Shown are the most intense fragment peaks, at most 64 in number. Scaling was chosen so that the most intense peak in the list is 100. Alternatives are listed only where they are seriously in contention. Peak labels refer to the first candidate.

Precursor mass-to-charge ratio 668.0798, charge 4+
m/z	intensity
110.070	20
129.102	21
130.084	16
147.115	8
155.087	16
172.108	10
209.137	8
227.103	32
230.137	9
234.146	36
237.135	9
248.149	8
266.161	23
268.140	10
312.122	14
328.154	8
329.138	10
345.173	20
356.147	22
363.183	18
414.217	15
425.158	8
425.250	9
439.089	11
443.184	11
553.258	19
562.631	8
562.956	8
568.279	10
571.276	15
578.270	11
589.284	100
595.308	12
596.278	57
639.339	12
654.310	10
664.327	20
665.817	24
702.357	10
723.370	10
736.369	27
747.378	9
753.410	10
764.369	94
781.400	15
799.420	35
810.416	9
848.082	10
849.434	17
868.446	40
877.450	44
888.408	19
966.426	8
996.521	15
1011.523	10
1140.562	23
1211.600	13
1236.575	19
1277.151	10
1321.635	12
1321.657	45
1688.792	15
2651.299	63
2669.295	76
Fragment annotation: 147.115 (y1 +K); 234.146 (y2 +S); 363.183 (y3 +E); 589.284 (y5 +PE); 702.357 (y6 +L); 799.420 (y7 +P); 966.426 (y8 +S[Phospho]); 665.817 (y11(2+) +VHK); 1688.792 (y15); 888.408 (y16(2+) +S); 781.400 (b7); 129.102 (y1-H2O); 130.084 (y1-NH3); 345.173 (y3-H2O); 571.276 (y5-H2O); 868.446 (y8-H3PO4); 996.521 (y9-H3PO4); 312.122 (b3-NH3); 596.278 (b5-NH3); 764.369 (b7-NH3); 877.450 (b8-NH3); 1321.657 (b13-H2O); 172.108 (a2); 2669.295 (prec); 227.103 (internal PE); 237.135 (internal VH); 266.161 (internal HK); 356.147 (internal PEE); 110.070 (imm(H))
First choice: QAEQRPALSGSVDVHKS[Phospho]PLPEESK - 0.98
Modified residues: phosphorylation on S17; Theoretical neutral mass: 2668.2858 Da; Explained intensity: 65%; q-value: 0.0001; Observed mass: 2668.290 Da; Residues the ladder does not order: Q1-A7, G10-D13, V14-K16, P20-E21

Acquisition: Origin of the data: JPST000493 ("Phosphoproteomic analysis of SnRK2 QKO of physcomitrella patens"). The sample: organism: Physcomitrella patens. Proteins were cut into peptides with trypsin. Recorded on TripleTOF 5600.